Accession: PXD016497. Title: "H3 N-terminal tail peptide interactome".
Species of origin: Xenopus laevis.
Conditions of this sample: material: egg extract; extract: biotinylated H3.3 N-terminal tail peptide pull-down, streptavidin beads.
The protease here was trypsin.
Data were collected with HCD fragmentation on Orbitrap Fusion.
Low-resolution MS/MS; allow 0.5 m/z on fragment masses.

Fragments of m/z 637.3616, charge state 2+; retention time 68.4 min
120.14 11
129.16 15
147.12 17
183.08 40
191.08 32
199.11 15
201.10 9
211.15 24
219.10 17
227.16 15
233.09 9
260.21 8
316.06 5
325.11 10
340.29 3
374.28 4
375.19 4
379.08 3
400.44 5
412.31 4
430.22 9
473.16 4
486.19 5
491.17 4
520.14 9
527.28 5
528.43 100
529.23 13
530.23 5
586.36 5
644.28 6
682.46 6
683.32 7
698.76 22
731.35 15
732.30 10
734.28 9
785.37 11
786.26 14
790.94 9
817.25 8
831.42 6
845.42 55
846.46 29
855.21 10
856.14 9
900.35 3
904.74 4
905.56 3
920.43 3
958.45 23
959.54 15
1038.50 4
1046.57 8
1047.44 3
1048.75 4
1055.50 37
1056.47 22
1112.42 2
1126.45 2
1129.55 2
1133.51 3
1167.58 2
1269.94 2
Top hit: AFPLNSDVGILK, 0.99
Mods: none
Chemical formula: C59H96N14O17
Monoisotopic mass: 1272.7078 Da
Matched intensity: 54%
Bonds covered: 8 of 11
Measured neutral mass: 1272.709 Da
Residues the ladder does not order: A1-F2, D7-V8, G9-I10
Peak identities: y1 at 147.12, y2 at 260.21, y4 at 430.22, y6 at 644.28, y7 at 731.35, y8 at 845.42, y9 at 958.45, y10 at 1055.50, y10^2 at 528.43, b2 at 219.10, b3 at 316.06, y4-H2O at 412.31, y10-NH3 at 1038.50, b2-H2O at 201.10, a2 at 191.08, immonium F at 120.14, y8+i at 846.46, y9+i at 959.54, y10+i at 1056.47